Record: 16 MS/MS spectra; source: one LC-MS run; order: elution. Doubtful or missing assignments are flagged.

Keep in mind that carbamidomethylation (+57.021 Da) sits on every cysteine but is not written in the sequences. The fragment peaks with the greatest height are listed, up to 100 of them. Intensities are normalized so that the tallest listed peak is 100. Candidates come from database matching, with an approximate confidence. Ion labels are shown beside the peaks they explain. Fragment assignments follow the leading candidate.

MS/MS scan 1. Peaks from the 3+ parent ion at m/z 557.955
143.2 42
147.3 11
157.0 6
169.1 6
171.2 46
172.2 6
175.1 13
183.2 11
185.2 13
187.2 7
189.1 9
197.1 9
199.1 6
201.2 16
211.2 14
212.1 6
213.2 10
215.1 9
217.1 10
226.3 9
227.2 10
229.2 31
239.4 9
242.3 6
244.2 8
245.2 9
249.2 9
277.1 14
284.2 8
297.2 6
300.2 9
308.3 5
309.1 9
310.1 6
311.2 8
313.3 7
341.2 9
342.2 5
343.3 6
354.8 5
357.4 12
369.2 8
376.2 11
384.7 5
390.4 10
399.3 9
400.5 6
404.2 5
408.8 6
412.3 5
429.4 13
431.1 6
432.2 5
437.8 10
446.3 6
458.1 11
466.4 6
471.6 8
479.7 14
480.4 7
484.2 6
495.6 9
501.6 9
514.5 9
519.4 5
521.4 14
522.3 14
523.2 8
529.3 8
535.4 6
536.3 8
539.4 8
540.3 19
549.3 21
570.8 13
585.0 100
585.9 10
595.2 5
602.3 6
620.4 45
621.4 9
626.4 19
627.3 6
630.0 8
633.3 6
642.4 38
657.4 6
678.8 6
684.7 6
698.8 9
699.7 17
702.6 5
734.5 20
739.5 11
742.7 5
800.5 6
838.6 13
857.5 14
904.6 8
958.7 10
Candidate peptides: no reliable match

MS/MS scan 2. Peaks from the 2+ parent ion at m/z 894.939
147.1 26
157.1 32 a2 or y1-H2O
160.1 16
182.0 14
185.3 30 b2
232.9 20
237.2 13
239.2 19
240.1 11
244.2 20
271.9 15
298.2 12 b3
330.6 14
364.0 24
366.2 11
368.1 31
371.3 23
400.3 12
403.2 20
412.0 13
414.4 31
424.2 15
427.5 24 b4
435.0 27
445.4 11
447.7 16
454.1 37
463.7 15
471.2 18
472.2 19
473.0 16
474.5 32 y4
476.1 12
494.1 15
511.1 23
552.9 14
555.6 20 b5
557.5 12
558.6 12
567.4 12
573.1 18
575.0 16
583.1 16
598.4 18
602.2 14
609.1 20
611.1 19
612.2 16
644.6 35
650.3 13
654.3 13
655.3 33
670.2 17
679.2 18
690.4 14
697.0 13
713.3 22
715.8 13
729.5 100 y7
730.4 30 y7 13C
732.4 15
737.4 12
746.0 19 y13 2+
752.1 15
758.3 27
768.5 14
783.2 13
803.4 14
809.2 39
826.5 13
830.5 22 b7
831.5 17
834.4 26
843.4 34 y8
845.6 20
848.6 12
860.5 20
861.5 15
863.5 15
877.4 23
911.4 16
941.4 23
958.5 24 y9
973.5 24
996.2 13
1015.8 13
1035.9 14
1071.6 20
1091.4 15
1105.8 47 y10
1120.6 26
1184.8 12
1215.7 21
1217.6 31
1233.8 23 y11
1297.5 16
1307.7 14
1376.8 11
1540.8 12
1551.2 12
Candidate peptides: {"ALLEQQFDNPSAGQNR via the M+1 peak": "99%"}
Calculated mass: 1786.8598 Da
Explained intensity: 23%
Protein: 5`-nucleotidase family protein (DR_0505, Q9RX10)

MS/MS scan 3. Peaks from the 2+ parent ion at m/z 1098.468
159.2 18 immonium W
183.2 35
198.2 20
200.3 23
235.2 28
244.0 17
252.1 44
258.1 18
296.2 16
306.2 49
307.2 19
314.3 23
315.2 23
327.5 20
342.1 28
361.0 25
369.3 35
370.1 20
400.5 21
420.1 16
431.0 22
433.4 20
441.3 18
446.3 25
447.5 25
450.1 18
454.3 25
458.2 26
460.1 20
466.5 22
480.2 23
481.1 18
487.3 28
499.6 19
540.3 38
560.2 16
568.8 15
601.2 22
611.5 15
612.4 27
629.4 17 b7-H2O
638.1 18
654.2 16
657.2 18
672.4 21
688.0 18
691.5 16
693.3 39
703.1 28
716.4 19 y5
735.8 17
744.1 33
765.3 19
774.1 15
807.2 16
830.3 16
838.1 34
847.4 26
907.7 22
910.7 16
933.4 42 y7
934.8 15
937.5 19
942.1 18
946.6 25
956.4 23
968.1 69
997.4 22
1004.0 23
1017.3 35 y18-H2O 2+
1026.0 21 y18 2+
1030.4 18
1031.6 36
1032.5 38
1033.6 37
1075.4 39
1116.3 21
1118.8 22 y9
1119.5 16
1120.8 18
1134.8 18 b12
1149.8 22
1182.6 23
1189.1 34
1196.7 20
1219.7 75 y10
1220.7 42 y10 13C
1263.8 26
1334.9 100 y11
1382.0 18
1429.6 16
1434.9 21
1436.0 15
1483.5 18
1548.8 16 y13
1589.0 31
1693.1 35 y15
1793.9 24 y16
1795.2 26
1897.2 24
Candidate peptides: {"GSCPTSGDVDTGQGCWNQLR via the M+1 peak": "99%"}
Calculated mass: 2193.9168 Da
Explained intensity: 19%
Protein: Extracellular nuclease, putative (DR_B0067, Q9RZQ3)

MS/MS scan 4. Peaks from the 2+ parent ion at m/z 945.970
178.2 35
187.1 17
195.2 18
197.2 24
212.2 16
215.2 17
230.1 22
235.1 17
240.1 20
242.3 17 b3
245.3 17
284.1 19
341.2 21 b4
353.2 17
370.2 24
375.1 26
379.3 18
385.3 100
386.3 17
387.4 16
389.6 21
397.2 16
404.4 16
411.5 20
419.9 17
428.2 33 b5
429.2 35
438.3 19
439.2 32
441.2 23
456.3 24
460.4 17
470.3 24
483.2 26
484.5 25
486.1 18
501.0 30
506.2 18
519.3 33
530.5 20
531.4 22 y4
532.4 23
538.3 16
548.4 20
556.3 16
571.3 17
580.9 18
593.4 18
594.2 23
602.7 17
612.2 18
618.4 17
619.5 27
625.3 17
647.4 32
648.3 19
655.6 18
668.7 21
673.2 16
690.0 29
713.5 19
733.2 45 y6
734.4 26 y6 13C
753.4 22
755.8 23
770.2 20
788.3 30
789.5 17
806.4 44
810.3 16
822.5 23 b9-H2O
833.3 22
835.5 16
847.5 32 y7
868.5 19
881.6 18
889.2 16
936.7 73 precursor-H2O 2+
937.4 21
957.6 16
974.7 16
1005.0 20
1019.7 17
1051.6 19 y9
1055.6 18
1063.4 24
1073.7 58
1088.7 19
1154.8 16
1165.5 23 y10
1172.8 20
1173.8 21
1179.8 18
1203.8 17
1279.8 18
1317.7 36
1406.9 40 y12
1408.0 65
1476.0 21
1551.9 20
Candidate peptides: {"AAVVSGQLNGFNSDQ[Deamidated]NLR": "25%", "AAVVSGQLNGFNSDQN[Deamidated]LR": "15%"}
The peaks do not settle the modification site.

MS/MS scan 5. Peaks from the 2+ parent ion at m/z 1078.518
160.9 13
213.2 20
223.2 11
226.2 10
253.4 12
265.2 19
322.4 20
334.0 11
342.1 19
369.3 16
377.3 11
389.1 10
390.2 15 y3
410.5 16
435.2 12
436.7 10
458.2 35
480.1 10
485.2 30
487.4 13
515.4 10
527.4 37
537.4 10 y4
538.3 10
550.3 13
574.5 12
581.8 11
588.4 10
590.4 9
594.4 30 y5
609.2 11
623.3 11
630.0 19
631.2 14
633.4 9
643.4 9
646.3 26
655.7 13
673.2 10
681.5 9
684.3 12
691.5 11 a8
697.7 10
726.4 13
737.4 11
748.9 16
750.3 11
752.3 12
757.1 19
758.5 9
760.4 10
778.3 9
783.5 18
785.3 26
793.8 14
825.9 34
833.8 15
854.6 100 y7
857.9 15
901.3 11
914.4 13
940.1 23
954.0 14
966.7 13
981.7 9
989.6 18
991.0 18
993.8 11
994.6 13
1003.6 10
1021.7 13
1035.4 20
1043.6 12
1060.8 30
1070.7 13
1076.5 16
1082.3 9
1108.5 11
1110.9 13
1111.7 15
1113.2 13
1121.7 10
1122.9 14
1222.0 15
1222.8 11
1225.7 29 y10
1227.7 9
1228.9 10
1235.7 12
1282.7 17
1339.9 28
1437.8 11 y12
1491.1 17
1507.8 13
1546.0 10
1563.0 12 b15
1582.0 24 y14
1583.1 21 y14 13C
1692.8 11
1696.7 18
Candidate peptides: {"GTVSTESGVLN[Deamidated]QQPYGFNTR": "35%", "GTVSTESGVLNQQ[Deamidated]PYGFNTR": "20%", "GTVSTESGVLNQ[Deamidated]QPYGFNTR": "10%"}
The peaks do not settle the modification site.

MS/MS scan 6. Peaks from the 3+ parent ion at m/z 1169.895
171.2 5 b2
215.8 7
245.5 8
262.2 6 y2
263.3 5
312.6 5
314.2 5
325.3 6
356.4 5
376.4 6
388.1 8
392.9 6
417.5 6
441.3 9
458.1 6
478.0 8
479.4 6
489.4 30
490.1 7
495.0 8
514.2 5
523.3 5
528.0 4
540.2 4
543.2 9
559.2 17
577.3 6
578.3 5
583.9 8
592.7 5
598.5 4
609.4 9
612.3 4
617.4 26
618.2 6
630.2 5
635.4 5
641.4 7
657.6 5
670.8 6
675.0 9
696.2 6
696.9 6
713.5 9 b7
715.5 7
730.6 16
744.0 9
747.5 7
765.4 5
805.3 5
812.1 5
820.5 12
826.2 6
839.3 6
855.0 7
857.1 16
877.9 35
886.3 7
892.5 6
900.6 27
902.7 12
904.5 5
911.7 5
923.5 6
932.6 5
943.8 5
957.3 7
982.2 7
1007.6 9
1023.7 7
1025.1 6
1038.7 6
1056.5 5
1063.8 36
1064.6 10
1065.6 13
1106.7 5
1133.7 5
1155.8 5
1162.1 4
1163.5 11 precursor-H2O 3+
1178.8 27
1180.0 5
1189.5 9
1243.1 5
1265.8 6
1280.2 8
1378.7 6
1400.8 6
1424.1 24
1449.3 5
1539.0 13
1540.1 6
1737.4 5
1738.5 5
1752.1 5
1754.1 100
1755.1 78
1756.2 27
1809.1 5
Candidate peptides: {"GISNLNNMAMFSVSGPGMKGM[Oxidation]VGMAARVFAAMSR via the M+1 peak": "10%", "GISNLNNMAMFSVSGPGMKGMVGM[Oxidation]AARVFAAMSR via the M+1 peak": "10%", "GISNLNNMAMFSVSGPGM[Oxidation]KGMVGMAARVFAAMSR via the M+1 peak": "10%", "GISNLNNMAM[Oxidation]FSVSGPGMKGMVGMAARVFAAMSR via the M+1 peak": "10%"}
The peaks do not settle the modification site.

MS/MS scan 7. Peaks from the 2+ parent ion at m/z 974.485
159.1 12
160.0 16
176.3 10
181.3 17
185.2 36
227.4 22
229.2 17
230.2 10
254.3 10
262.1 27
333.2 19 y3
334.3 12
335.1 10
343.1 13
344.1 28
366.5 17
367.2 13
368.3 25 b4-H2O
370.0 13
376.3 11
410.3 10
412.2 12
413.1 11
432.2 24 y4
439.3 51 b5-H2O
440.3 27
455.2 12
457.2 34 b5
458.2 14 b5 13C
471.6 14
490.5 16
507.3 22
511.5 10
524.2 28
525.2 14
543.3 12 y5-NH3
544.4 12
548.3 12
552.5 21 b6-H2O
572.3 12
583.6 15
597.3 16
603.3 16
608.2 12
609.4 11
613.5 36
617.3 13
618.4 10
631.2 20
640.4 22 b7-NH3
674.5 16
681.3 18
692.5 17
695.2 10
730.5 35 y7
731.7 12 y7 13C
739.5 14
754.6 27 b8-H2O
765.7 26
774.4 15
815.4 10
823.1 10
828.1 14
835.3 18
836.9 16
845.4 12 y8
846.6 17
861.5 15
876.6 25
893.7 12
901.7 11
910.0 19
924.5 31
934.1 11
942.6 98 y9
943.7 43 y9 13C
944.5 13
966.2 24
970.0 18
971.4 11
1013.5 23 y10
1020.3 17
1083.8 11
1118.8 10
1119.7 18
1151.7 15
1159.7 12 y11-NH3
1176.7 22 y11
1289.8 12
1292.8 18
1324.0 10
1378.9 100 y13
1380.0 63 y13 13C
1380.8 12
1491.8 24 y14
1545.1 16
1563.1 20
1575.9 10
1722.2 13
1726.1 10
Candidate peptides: {"LNSAAISDYAPN[Deamidated]GLQVEGK": "70%", "LNSAAISDYAPNGLQ[Deamidated]VEGK": "25%"}
The peaks do not settle the modification site.

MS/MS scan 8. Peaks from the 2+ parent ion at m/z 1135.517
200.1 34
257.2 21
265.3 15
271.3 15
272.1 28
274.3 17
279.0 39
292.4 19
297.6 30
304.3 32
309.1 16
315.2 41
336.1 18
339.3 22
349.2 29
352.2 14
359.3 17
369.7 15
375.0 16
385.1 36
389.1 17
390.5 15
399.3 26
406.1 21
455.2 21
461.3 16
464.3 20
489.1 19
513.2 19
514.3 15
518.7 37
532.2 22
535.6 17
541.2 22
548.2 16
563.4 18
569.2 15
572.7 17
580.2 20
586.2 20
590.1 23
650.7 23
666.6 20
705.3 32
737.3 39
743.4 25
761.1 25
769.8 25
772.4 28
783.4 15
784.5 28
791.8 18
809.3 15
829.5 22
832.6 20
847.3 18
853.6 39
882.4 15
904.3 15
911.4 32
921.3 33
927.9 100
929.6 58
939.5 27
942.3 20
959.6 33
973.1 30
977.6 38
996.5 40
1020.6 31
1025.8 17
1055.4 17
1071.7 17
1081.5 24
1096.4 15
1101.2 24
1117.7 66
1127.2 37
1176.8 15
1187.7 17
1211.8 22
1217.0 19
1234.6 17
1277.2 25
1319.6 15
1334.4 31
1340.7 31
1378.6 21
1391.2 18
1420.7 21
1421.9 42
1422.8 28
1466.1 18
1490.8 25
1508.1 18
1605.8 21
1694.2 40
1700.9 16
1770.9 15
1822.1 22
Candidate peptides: no reliable match

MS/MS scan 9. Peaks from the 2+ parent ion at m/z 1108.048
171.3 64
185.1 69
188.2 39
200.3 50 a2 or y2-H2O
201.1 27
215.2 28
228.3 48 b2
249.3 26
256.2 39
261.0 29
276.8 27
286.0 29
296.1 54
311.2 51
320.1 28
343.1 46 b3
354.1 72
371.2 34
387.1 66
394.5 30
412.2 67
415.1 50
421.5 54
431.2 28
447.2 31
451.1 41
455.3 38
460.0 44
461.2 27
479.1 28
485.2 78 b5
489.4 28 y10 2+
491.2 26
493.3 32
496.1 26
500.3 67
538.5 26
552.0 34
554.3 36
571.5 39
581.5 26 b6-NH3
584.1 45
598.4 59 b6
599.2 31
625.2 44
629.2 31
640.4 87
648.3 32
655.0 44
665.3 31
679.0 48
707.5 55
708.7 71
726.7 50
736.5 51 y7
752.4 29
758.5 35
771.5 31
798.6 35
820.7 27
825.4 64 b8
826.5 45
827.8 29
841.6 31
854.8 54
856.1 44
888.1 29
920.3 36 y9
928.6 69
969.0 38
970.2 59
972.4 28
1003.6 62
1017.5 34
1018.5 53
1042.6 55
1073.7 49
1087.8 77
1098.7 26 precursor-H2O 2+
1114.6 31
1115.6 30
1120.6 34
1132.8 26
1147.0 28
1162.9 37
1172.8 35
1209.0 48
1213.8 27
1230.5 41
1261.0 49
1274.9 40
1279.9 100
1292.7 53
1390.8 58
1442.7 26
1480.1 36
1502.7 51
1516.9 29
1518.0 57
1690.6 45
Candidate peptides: {"QVDAALVQEPWGAIM[Oxidation]EGQGAK via the M+1 peak": "45%", "VQDAALVQEPWGAIM[Oxidation]EGQGAK via the M+1 peak": "5%"}
The peaks leave doubt about the order of one residue pair.

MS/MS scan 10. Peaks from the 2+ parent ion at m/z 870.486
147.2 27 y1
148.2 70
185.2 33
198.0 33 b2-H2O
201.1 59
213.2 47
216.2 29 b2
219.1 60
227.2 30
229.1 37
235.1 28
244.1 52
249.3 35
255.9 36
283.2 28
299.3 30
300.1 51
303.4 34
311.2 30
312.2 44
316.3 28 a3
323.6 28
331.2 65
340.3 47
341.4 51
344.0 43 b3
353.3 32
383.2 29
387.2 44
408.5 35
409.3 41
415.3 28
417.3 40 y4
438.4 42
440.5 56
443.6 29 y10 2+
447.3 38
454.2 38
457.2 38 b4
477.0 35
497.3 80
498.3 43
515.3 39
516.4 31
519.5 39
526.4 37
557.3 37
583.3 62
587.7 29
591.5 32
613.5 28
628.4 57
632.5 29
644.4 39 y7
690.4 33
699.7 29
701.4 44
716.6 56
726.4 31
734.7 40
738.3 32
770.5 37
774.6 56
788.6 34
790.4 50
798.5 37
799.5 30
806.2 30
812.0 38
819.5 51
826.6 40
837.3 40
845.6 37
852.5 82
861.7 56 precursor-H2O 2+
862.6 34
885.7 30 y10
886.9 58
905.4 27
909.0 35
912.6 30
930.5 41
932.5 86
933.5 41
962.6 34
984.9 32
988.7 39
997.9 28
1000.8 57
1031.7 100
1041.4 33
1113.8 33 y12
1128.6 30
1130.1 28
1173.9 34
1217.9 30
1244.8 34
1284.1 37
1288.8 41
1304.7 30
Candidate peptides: {"QSQIGLIN[Deamidated]AVAGGINGVK": "80%"}

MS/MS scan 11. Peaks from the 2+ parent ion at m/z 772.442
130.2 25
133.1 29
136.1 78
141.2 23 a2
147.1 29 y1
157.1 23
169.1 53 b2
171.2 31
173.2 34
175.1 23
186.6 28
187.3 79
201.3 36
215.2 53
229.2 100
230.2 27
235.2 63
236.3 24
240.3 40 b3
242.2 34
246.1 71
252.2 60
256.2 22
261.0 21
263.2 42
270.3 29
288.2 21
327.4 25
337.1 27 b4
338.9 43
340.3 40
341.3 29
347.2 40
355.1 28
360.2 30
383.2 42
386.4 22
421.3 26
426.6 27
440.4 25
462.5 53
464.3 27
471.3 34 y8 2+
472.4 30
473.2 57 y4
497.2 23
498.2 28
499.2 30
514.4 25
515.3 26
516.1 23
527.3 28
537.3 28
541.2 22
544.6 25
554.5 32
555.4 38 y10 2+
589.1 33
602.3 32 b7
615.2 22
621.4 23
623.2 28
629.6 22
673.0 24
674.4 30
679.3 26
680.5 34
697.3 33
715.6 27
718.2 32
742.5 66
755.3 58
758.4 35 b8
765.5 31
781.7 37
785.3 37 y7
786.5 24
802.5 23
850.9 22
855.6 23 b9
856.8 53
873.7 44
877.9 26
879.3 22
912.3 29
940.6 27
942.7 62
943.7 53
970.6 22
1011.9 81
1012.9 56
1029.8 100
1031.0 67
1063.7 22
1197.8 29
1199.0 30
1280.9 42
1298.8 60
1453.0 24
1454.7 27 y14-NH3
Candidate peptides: {"APAPPPARPKSQTPK via the M+1 peak": "98%"}
Calculated mass: 1541.8678 Da
Explained intensity: 13%
Protein: DUF4258 domain-containing protein (DR_0214, Q9RXU2)

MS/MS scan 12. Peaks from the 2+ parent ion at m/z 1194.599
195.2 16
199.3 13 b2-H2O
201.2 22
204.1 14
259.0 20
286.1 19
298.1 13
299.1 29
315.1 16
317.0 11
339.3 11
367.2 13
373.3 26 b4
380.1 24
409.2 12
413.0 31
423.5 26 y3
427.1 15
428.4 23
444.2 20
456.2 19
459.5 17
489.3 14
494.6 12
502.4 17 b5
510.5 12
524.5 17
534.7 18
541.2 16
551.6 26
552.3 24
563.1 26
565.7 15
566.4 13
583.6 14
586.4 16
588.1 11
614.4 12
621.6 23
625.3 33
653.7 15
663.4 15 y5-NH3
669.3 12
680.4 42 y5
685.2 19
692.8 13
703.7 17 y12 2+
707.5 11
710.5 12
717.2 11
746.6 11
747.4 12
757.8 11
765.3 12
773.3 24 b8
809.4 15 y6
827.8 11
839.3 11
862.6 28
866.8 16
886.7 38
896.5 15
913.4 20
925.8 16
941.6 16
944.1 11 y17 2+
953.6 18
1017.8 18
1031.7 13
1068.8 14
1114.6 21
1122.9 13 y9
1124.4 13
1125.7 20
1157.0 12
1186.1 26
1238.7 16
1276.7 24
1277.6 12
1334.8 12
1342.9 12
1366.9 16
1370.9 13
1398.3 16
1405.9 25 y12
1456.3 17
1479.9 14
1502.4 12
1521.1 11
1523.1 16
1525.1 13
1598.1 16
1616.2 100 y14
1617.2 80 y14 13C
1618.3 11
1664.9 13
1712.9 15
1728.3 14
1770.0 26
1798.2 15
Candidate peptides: {"SEGVEASLPLPADTLVEQETFR": "65%"}

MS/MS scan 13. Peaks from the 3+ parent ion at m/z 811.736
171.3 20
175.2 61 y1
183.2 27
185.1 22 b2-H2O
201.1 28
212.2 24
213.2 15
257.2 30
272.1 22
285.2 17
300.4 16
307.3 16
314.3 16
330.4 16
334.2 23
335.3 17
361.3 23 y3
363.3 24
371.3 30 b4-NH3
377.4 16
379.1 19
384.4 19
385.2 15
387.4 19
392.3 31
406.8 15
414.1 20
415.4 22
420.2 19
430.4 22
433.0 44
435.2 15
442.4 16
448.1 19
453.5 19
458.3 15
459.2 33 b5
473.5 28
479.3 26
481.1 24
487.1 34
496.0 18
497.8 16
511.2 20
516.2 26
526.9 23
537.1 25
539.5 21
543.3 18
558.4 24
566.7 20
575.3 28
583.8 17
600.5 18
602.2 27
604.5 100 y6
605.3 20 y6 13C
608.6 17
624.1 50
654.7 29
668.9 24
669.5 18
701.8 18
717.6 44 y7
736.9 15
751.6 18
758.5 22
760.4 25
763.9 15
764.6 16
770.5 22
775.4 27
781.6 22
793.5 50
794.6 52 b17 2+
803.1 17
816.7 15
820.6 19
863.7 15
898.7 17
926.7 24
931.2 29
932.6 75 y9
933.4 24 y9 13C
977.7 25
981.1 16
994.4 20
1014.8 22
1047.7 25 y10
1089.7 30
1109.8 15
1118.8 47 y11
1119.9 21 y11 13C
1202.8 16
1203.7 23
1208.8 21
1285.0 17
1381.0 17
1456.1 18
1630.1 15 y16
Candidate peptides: {"TTNAAGESALGDLIADSQLAATADR via the M+1 peak": "90%"}
Calculated mass: 2431.1827 Da
Explained intensity: 25%
Protein: 5`-nucleotidase family protein (DR_0505, Q9RX10)

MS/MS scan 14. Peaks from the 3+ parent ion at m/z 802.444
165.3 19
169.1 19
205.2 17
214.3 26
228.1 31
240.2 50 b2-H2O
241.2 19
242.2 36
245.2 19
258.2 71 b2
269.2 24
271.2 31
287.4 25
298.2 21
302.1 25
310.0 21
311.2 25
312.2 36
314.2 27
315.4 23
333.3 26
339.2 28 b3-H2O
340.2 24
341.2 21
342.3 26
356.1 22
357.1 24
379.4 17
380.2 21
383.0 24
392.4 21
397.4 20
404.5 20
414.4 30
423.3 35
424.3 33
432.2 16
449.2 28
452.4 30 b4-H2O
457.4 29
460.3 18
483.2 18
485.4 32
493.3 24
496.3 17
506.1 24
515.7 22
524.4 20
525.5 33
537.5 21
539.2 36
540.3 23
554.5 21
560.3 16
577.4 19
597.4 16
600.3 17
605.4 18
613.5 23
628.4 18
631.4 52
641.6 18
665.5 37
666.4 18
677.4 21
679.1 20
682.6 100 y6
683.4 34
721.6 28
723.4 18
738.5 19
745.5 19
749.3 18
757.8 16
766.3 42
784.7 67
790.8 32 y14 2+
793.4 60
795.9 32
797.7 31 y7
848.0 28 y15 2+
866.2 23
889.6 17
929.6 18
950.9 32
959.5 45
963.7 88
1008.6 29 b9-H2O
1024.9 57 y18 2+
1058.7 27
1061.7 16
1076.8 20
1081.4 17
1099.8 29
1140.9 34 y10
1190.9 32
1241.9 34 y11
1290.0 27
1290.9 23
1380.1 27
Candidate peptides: {"EQVIQLLSDHTTLEDPALLLR via the M+1 peak": "99%"}
Calculated mass: 2403.3009 Da
Explained intensity: 19%
Protein: DUF2087 domain-containing protein (DR_1104, Q9RVC5)

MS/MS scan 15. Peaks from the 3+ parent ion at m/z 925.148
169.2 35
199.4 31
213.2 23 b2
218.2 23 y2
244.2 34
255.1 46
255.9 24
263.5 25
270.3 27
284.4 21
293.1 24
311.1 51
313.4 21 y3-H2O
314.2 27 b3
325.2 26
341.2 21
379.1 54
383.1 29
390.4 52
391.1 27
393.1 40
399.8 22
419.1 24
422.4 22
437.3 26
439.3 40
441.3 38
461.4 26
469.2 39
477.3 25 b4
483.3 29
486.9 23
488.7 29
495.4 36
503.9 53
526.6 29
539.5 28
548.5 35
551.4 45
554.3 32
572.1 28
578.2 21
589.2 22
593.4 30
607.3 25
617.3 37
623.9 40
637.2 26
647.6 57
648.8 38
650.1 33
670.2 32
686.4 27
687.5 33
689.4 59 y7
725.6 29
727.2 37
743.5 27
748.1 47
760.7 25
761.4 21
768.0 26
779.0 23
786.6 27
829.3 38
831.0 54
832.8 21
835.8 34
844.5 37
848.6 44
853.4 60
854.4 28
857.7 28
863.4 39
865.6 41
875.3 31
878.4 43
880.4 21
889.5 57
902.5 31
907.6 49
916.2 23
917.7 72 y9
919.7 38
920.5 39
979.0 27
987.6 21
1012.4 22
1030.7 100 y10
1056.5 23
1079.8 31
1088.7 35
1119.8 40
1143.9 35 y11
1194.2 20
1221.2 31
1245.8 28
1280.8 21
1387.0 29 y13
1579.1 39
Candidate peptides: {"LVTYQTDANGQPVN[Deamidated]QILVEAATDIAK": "35%", "LVTYQTDAN[Deamidated]GQPVNQILVEAATDIAK": "25%", "LVTYQTDANGQPVNQ[Deamidated]ILVEAATDIAK": "15%", "LVTYQ[Deamidated]TDANGQPVNQILVEAATDIAK": "5%"}
The peaks do not settle the modification site.

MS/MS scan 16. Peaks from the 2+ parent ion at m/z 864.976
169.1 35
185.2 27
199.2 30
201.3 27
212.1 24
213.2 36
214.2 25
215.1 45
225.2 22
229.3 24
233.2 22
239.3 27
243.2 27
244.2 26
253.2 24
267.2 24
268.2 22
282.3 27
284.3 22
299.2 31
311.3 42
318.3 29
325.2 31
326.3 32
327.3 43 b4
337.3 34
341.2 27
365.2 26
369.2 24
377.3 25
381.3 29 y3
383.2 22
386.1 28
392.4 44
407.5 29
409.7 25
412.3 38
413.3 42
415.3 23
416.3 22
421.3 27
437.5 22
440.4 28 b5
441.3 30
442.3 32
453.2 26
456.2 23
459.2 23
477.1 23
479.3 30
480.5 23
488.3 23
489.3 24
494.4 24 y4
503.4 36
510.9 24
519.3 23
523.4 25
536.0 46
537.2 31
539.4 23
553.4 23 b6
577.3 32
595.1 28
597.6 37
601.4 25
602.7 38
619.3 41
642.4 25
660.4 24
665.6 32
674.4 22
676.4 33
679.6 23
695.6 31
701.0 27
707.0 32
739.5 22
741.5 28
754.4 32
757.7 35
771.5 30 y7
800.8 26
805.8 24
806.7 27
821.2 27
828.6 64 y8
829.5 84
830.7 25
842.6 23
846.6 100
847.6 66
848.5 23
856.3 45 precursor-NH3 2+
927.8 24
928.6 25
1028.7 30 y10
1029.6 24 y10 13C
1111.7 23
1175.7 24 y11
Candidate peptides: {"GVLGLLM[Oxidation]TVGGGYLAYK via the M+1 peak": "80%"}

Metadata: The sample was digested using trypsin. Precursors were fragmented using HCD. Expect fragment mass errors of up to 0.5 m/z.